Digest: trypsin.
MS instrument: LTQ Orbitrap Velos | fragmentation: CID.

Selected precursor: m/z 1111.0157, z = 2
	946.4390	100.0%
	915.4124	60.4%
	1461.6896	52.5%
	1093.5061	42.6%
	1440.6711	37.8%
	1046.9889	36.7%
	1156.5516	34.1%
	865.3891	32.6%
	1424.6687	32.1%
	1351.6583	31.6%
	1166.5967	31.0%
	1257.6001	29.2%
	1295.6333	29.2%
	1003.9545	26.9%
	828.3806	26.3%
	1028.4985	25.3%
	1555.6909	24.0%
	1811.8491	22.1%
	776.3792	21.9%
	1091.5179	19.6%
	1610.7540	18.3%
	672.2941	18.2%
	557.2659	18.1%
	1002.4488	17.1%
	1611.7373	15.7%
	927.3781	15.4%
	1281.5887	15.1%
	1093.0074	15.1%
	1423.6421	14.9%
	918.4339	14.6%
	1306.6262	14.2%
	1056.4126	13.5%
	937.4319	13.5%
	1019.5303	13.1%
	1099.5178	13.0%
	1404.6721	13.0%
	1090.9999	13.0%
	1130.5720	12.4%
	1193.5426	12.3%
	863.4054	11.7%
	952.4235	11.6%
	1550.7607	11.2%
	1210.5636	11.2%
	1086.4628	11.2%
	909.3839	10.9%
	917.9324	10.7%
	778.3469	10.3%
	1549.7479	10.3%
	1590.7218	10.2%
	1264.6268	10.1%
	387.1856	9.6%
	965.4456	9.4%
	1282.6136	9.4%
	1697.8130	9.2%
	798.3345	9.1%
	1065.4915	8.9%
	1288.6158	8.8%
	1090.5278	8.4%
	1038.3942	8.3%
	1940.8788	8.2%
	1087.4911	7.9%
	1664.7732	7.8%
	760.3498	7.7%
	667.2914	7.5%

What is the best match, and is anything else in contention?
ITDGPFQ[Deamidated]GFTGAISGVDSEHGK, probability 0.98

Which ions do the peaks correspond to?
- b4, 387.1856
- y5, 557.2659
- y6, 672.2941
- b7, 760.3498
- y8, 828.3806
- y9, 915.4124
- y18^2+, 917.9324
- y18^2+ iso1, 918.4339
- y19-18^2+, 937.4319
- y19^2+, 946.4390
- y20^2+, 1003.9545
- y10, 1028.4985
- b10, 1065.4915
- y12, 1156.5516
- b12, 1193.5426
- y13, 1257.6001
- b13-18, 1288.6158
- b13, 1306.6262
- y14, 1404.6721
- y15, 1461.6896
- b16, 1549.7479
- b16 iso1, 1550.7607
- y16, 1590.7218
- b17, 1664.7732

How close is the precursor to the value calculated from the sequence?
A theoretical m/z of 1111.0240 puts the error at -7.5 ppm.

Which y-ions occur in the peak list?
y5, y6, y8, y9, y10, y12, y13, y14, y15, y16, y18, y19 and y20.